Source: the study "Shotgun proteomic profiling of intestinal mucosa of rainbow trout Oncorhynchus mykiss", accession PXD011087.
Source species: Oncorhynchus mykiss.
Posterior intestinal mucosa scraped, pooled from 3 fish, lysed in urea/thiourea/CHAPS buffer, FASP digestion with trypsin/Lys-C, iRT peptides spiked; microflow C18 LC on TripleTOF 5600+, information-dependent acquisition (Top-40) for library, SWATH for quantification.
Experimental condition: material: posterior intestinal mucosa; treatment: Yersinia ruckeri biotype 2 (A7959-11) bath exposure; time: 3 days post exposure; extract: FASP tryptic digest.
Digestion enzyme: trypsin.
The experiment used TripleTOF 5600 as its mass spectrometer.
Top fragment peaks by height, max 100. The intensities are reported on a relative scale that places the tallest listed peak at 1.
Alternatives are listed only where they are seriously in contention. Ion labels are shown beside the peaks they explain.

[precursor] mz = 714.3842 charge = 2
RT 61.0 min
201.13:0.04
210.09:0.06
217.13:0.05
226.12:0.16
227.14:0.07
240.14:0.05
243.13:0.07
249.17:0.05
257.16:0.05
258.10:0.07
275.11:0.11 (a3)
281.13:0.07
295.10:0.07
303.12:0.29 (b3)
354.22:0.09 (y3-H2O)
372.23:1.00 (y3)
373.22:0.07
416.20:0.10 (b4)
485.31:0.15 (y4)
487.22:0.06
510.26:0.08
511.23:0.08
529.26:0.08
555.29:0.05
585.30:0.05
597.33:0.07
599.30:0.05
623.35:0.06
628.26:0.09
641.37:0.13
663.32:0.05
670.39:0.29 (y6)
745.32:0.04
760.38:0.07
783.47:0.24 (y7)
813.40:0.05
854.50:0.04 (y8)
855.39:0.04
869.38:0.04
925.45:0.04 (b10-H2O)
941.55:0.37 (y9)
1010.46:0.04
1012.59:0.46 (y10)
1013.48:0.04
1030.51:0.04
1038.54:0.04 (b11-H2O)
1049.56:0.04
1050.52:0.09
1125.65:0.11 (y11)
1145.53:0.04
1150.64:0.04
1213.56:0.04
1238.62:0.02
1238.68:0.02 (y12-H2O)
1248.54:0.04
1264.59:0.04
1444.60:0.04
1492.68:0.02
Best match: GNMIASALGQIPQK
Probability correct: 99%
Mods: none
Molecular formula: C61H106N18O19S
Calculated monoisotopic mass: 1426.7602 Da
Bond coverage: 8 of 13
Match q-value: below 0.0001
Residues whose order the peaks leave open: G1-M3, G9-Q10, P12-K14